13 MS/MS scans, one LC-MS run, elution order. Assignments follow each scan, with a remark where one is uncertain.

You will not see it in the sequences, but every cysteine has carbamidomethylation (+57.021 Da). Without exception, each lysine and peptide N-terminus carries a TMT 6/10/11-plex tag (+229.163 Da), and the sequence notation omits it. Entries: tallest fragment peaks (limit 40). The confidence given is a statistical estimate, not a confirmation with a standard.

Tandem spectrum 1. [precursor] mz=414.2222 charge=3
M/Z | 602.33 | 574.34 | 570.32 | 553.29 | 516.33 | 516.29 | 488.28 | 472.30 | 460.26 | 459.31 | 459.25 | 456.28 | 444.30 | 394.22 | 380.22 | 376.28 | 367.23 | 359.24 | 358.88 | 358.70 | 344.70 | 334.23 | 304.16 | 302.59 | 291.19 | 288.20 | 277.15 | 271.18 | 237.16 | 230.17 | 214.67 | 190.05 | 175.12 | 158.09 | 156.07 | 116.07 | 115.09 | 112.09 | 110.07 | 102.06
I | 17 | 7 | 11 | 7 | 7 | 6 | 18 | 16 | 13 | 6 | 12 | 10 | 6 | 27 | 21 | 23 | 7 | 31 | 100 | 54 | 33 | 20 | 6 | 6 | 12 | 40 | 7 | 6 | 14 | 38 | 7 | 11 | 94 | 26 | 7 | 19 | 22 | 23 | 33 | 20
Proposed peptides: no confident match

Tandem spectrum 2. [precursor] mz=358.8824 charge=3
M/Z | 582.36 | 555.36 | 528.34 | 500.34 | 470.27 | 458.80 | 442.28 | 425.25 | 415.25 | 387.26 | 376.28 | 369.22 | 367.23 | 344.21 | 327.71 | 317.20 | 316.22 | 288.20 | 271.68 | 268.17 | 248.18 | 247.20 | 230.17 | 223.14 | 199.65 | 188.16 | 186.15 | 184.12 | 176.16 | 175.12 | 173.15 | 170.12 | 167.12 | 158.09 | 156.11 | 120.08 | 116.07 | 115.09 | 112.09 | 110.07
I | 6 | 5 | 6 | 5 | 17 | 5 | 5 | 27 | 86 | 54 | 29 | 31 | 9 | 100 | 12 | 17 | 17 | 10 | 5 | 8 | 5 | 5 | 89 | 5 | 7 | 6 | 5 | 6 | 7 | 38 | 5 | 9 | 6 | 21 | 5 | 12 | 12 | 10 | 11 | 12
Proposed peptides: no reliable match

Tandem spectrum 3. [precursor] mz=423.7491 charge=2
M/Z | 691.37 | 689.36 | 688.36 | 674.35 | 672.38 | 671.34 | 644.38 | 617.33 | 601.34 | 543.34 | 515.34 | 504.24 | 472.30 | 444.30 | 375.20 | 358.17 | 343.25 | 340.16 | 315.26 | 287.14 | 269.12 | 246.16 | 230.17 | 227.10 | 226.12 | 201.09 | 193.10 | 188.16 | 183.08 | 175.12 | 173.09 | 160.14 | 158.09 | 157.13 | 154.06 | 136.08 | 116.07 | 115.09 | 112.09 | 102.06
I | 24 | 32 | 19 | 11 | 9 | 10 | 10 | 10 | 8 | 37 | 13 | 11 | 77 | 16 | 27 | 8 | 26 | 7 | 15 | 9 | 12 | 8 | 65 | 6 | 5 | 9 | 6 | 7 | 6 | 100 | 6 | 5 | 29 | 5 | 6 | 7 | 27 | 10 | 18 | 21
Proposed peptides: no reliable match

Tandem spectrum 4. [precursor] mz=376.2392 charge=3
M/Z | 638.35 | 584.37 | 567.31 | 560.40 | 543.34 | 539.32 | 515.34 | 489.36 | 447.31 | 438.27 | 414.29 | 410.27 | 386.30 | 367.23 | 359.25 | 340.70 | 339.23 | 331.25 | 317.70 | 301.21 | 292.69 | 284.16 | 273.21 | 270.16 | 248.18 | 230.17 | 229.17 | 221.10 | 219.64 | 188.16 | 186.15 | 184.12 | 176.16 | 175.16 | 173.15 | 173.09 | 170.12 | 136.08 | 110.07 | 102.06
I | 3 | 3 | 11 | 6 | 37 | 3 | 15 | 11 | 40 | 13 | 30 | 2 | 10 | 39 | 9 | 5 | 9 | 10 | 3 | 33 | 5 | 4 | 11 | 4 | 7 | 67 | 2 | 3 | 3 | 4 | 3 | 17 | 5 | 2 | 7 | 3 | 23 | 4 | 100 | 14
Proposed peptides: unidentified

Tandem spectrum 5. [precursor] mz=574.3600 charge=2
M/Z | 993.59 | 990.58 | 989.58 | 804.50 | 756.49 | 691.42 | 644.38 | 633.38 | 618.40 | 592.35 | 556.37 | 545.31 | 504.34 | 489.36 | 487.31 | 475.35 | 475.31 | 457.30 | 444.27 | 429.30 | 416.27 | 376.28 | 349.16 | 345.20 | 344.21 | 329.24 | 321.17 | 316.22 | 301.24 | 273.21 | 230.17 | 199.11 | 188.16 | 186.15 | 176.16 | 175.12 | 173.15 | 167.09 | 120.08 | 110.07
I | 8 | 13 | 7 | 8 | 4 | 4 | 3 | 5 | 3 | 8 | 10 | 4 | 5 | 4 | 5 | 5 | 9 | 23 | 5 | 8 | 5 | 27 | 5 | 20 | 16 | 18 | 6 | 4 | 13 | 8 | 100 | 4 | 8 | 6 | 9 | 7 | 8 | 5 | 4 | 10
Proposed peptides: unassigned

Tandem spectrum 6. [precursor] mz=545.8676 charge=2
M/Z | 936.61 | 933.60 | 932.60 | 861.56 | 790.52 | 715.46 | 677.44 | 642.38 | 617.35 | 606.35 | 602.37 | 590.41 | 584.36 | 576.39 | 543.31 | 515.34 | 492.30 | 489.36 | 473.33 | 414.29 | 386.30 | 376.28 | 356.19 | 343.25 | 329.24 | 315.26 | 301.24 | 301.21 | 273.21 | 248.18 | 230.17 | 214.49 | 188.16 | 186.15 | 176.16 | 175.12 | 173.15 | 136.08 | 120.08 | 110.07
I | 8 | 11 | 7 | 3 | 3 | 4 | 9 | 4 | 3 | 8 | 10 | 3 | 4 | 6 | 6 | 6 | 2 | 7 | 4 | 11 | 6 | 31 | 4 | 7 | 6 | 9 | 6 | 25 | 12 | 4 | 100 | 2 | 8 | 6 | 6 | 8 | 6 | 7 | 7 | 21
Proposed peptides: unidentified

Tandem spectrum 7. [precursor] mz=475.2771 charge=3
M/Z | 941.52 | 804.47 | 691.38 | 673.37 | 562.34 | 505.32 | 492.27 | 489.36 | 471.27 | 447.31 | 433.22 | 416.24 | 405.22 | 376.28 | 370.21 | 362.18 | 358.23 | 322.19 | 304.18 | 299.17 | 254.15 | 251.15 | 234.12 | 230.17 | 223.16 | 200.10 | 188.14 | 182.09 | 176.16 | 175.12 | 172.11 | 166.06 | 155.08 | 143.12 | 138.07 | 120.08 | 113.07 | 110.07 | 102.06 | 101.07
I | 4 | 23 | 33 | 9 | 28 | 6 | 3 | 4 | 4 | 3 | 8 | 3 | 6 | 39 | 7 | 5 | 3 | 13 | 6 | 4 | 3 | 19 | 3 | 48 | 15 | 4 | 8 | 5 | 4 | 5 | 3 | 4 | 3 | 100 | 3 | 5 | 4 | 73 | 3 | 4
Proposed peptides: not identified

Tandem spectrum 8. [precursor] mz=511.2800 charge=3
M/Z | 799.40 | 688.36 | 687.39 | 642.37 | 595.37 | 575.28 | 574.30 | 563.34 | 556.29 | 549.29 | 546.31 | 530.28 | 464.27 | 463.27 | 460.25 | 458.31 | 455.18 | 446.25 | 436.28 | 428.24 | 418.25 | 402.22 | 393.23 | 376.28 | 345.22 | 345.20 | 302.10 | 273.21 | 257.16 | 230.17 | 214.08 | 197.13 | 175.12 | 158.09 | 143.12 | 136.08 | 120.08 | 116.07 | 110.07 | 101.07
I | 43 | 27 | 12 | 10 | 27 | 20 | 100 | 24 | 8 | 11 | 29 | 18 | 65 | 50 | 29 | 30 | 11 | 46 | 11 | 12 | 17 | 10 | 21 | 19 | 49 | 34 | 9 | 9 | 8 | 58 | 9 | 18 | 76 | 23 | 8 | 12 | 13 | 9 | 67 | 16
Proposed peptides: none found

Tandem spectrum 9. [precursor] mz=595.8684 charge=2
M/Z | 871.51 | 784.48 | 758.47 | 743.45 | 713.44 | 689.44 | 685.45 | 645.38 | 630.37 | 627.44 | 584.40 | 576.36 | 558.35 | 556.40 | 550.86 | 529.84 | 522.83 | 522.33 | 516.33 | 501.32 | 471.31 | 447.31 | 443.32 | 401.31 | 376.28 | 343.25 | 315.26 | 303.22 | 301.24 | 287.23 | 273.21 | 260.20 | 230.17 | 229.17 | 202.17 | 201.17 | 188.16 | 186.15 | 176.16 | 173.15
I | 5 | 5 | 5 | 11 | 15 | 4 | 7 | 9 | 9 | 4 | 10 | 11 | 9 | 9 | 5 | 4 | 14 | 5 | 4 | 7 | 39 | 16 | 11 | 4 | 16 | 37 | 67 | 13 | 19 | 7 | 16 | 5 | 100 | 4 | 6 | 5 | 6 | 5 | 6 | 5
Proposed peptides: unidentified

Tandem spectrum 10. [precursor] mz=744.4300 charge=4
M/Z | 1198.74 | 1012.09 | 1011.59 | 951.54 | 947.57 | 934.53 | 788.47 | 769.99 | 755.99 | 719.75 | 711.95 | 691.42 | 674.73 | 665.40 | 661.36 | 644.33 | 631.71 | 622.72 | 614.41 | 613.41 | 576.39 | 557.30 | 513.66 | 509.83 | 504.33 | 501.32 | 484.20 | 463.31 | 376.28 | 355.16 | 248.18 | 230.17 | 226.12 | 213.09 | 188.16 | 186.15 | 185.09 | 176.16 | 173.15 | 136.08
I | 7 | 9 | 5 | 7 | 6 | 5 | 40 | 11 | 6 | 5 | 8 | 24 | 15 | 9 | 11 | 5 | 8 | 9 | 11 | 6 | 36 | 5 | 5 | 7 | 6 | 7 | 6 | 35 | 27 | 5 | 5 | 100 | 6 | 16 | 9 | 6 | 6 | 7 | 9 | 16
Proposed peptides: unknown

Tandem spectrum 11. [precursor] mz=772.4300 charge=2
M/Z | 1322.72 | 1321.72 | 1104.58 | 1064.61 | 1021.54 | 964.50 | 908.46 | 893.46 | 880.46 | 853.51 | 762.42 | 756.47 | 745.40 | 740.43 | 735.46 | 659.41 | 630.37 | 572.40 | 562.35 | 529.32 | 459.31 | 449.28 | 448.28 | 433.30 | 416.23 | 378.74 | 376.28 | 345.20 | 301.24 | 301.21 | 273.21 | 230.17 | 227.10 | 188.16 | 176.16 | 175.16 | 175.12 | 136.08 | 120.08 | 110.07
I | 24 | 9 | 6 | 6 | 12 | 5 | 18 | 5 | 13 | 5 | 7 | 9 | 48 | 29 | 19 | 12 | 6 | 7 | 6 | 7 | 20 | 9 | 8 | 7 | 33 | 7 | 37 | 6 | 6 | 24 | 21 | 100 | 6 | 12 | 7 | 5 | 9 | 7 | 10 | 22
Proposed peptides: no reliable match

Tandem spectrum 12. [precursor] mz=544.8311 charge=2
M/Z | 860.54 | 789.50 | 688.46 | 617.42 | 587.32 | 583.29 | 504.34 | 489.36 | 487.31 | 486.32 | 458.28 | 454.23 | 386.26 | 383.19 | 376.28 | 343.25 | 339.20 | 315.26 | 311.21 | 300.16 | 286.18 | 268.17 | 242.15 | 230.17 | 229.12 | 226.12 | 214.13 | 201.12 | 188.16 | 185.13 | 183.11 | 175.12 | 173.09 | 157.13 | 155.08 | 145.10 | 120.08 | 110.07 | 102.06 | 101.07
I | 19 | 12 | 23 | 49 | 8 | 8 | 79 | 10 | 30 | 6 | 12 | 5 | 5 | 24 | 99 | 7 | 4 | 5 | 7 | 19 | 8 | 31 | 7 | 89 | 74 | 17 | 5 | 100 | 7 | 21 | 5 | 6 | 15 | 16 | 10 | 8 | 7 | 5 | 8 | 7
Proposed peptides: no peptide assigned

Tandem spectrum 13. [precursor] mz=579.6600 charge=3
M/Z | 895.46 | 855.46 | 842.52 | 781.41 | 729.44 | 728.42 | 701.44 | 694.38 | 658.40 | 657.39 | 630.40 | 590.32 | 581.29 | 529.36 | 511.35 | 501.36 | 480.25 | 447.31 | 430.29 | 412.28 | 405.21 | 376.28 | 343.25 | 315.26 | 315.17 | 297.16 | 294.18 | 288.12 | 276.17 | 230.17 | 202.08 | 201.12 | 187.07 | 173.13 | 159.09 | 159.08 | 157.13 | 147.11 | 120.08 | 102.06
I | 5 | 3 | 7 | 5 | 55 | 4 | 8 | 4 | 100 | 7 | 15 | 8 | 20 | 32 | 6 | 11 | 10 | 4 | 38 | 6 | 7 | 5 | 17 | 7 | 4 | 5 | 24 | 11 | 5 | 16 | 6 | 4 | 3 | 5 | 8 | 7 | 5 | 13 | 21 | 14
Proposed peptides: unknown

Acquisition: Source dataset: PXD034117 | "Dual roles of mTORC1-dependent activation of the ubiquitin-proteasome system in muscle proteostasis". Taxonomy: Mus musculus. Proteins were cut into peptides with trypsin. MS used: Q Exactive HF.